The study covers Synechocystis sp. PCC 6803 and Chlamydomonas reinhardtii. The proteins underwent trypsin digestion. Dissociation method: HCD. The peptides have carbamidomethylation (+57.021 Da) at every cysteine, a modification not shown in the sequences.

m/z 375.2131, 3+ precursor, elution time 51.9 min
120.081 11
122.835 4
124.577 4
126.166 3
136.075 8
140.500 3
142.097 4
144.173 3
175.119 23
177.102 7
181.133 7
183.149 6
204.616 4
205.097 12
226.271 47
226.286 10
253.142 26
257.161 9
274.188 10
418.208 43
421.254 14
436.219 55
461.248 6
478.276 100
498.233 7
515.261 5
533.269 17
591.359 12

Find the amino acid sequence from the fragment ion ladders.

Precursor: m/z 375.2131; charge: 3+; neutral mass: 1122.617 Da.

The y ions, taken from the C-terminus, build up from water plus a proton (19.018):
y1 175.119: +156.101 = R
y2 274.188: +99.069 = V
y3 421.254: +147.066 = F
y4 478.276: +57.022 = G
y5 591.359: +113.083 = L/I
What remains between the final y ion and the whole peptide (MH+)? 532.27 = a gap that this step does not resolve

b series | from N-terminus | start H+ (1.007):
b 436.219: +435.212 = a gap that this step does not resolve
b 533.269: +97.050 = P

Together the steps give [435.212]PLGFVR, with each open stretch written as its mass. Any L could be I.

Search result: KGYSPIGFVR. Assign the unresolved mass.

- KGYS: calculated 435.212, observed 435.212
Peptide mass: 1122.619 Da (calculated).

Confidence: 99%
Peak identities:
m/z 175.119: y1+ +R
m/z 274.188: y2+ +V
m/z 421.254: y3+ +F
m/z 478.276: y4+ +G
m/z 591.359: y5+ +I
m/z 436.219: b4+
m/z 533.269: b5+ +P
m/z 257.161: y2-NH3+
m/z 461.248: y4-NH3+
m/z 418.208: b4-H2O+
m/z 515.261: b5-H2O+
m/z 177.102: int(GF-CO)
m/z 205.097: int(GF)
m/z 120.081: imm F
m/z 136.075: imm Y